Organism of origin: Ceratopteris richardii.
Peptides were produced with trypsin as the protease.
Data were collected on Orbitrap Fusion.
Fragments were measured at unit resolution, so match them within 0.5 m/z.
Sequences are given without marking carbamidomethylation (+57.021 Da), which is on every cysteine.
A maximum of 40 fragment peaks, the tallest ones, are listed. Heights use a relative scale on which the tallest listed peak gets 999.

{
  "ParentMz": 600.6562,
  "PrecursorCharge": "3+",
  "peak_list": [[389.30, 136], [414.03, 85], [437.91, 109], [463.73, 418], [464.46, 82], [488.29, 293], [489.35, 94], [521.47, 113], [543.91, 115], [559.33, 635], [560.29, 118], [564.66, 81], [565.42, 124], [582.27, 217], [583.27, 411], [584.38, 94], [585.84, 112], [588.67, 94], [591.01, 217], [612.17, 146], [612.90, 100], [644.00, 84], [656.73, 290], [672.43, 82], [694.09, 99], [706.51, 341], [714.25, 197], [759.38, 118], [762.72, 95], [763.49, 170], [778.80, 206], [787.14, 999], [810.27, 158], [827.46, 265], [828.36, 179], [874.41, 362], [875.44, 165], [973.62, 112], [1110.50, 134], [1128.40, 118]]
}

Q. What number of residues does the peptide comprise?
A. The peptide is 16 residues long.

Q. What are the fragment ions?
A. 389.30 = y3 +LEK | 488.29 = y4 +V | 559.33 = y5 +A | 672.43 = y6 +I | 759.38 = y7 +S | 874.41 = y8 +D | 437.91 = y8^2 | 973.62 = y9 +V | 543.91 = y10^2 +L | 694.09 = y13^2 +AND | 787.14 = y14^2 +W | 714.25 = b6 | 463.73 = b8^2 +LV | 521.47 = b9^2 +D | 1128.40 = b10 +S | 564.66 = b10^2 | 656.73 = b12^2 +IA | 706.51 = b13^2 +V | 762.72 = b14^2 +L | 582.27 = b5-NH3 | 1110.50 = b10-H2O | 827.46 = b7 or b15^2 | 489.35 = y4 isotope | 560.29 = y5 isotope | 875.44 = y8 isotope

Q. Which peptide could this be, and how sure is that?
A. NIWANDLVDSIAVLEK (high)